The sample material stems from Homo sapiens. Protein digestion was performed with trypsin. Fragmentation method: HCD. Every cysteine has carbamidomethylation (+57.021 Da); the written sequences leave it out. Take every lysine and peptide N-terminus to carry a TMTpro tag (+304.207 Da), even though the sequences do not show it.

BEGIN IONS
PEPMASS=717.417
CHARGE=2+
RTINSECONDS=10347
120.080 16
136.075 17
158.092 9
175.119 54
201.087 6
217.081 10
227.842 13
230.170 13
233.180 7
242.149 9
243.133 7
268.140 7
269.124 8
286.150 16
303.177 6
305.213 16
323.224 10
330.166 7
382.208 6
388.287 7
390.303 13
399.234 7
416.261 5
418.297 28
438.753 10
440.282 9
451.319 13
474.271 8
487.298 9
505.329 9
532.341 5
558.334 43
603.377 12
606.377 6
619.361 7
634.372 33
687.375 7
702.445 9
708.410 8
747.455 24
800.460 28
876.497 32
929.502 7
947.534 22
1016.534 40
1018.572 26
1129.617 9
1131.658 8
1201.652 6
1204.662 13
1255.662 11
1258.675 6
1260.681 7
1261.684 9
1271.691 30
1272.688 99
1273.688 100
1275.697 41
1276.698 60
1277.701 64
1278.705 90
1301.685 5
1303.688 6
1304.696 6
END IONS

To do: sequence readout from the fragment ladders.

The neutral mass calculated from the precursor m/z 717.417 and charge 2+ is 1432.819 Da.

y fragments, read from the C-terminus, starting with one water and one proton (19.018):
y1 175.119: +156.101 = R
y2 303.177: +128.058 = Q
y3 416.261: +113.084 = L/I
y4 487.298: +71.037 = A
y5 558.334: +71.036 = A
y6 687.375: +129.041 = E
y7 800.460: +113.085 = L/I
y8 929.502: +129.042 = E
y9 1016.534: +87.032 = S
Final y -> MH+: 417.29 = L/I with the terminal +304.21

Beginning at a proton (1.007), read the b ions from the N-terminus:
b1 418.297: +417.290 = L/I with the terminal +304.21
b2 505.329: +87.032 = S
b3 634.372: +129.043 = E
b4 747.455: +113.083 = L/I
b5 876.497: +129.042 = E
b6 947.534: +71.037 = A
b7 1018.572: +71.038 = A
b8 1131.658: +113.086 = L/I
Beyond the last b ion, up to the whole peptide (MH+, less water): 284.16 = a mass that would fit Q + R

Matched to LSELEAALQR, 1432.821 Da calc. The ladders do not distinguish L from I.

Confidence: very high
Assigned peaks:
mz,ion
175.119,y1
558.334,y5
1016.534,y9
634.372,b3
876.497,b5
800.460,y7
418.297,b1
1018.572,b7
747.455,b4
947.534,b6
305.213,cleaved tag
286.150,y2-NH3
390.303,a1
158.092,y1-NH3
487.298,y4
505.329,b2
708.410,precursor-H2O++
1131.658,b8
330.166,int(SEL)
399.234,y3-NH3
929.502,y8
687.375,y6
303.177,y2
606.377,a3
416.261,y3